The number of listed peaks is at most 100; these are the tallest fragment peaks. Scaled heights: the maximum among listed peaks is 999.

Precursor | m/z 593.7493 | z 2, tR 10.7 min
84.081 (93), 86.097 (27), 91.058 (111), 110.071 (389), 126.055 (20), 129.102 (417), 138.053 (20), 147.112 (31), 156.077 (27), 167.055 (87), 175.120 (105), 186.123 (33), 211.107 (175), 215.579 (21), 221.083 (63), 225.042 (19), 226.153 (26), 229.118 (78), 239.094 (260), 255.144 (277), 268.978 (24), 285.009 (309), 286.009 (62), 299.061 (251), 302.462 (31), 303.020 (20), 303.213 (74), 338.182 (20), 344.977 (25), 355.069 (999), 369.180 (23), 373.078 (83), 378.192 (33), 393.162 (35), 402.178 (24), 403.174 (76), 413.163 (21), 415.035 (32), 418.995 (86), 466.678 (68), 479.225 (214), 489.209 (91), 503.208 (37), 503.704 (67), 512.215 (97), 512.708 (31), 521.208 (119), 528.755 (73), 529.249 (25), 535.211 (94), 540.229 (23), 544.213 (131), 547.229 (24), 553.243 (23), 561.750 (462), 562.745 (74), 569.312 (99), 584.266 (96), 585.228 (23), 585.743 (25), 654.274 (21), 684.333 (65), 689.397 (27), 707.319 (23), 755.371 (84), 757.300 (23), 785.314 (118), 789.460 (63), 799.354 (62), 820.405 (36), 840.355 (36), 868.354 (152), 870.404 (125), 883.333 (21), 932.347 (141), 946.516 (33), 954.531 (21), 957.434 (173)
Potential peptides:
* MRDHNMM(+15.99)HV (confidence 99%)
Modifications: oxidation on M7
Formula: C46H75N17O14S3
Calculated monoisotopic mass: 1185.4842 Da
Explained intensity: 25%
Backbone bonds with an ion: 6 of 8
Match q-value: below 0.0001
Precursor neutral mass: 1185.484 Da
Ions assigned:
- H immonium, 110.07
- y2, 255.14
- y3-CH4SO, 338.18
- b6^2+, 393.16
- y3, 402.18
- b3, 403.17
- b7^2+, 466.68
- b8^2+, 535.21
- b4, 540.23
- precursor-CH4SO^2+, 561.75
- precursor-NH3^2+, 585.23
- b5, 654.27
- b6, 785.31
- b7-CH4SO, 868.35
- b7, 932.35

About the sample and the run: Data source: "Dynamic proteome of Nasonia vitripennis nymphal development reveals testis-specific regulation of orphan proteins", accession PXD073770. Organism: Nasonia vitripennis. Proteins were subjected to digestion with trypsin. Note that the instrument was Q Exactive HF.